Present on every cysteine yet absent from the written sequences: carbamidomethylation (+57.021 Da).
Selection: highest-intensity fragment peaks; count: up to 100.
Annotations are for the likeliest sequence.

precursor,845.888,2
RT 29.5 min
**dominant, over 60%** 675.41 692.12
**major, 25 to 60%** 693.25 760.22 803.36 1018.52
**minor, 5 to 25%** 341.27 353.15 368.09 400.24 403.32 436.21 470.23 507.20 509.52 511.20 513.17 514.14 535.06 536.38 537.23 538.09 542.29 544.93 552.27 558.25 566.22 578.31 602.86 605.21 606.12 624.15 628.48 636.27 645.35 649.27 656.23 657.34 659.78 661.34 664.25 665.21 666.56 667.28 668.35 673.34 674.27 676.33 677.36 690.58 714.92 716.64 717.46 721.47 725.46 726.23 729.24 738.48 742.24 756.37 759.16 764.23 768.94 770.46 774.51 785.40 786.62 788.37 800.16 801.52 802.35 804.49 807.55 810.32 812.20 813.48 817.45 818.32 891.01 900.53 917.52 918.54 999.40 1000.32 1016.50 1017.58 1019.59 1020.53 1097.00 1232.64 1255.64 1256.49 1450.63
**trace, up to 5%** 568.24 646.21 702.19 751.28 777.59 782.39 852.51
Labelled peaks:
436.21 y3 +TCR
507.20 y4 +A
578.31 y5 +A
675.41 y6 +P
803.36 y7 +Q
917.52 y8 +N
1018.52 y9 +T
1232.64 y11 +DV
673.34 b6
774.51 b7 +T
1016.50 b9 +NQ
1255.64 b12 +PAA
657.34 y6-H2O
785.40 y7-H2O
756.37 b7-H2O
999.40 b9-NH3
645.35 a6
676.33 y6 iso1
804.49 y7 iso1
1017.58 b9 iso1
1019.59 y9 iso1
1256.49 b12 iso1
Top candidate: LESEDVTNQPAATCR
Confidence in the match: 0.99
Close rivals: nothing close
Formula: C67H111N21O28S | Theoretical neutral mass: 1689.7628 Da | Protein: Retrotransposon hot spot (RHS) protein (TCDM_02054, V5BNA2) | Protein positions: 83-97 | Order not fixed by the main ion series: L1-E4, D5-V6, T13-R15

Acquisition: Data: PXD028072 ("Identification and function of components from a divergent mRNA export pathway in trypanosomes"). organism=Trypanosoma cruzi Dm28c. Sample details: strain: Dm28c; treatment: pull-down bait TceIF4AIII. enzyme=trypsin. Source instrument: LTQ Orbitrap XL ETD. Fragment m/z values are accurate only to about 0.5.